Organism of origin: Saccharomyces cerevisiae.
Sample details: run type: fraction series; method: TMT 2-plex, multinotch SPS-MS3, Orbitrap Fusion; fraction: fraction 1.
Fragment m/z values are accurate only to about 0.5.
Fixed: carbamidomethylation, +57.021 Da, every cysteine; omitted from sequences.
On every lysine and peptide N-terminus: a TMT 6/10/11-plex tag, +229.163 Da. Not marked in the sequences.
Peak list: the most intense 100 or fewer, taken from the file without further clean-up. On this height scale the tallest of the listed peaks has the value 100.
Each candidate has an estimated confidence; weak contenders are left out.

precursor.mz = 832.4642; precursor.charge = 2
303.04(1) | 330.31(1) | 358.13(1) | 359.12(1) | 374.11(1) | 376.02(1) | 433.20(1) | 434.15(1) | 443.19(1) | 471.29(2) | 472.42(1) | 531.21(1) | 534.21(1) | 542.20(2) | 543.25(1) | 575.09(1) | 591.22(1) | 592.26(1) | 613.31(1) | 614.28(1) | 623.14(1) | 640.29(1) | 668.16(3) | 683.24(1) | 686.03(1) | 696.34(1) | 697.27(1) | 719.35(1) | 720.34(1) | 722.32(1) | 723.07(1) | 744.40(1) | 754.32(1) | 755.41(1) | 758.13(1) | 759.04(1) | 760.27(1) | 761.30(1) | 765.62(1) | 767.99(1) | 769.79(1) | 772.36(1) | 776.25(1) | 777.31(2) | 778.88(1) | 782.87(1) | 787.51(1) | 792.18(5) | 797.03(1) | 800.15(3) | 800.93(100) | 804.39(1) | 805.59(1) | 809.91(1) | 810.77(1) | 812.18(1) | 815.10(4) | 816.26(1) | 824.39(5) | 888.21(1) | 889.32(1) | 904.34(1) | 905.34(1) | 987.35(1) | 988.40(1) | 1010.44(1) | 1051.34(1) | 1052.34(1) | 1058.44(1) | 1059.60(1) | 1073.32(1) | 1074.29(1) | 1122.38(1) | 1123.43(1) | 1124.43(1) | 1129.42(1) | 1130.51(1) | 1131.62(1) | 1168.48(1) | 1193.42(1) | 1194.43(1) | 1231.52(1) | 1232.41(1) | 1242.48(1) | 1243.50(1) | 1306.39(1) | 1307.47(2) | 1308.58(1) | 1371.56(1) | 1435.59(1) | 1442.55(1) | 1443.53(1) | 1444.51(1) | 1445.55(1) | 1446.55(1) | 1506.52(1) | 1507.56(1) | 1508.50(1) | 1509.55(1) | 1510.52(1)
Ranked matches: no confident match